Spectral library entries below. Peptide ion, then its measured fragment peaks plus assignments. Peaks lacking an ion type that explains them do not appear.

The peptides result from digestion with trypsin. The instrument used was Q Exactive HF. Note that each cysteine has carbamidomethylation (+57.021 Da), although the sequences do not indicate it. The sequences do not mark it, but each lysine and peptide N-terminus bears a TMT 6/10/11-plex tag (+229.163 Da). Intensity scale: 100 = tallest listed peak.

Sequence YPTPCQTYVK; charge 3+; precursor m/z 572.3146
101.072 16 imm Q
133.044 3 imm C(cam)
136.076 36 imm Y
230.097 17 internal PC-28
230.171 60 whole tag
258.091 19 internal PC
289.097 5 internal CQ
365.240 12 a1
376.277 86 y1
386.151 11 internal PCQ
393.235 59 b1
475.346 76 y2
490.287 9 b2
554.293 4 y7-17^2
563.340 15 a3
591.336 100 b3
638.410 35 y3
739.456 17 y4
820.426 8 a5
848.420 10 b5
850.491 6 y5-17
867.512 5 y5
1059.510 4 b7-18
Match confidence: 0.99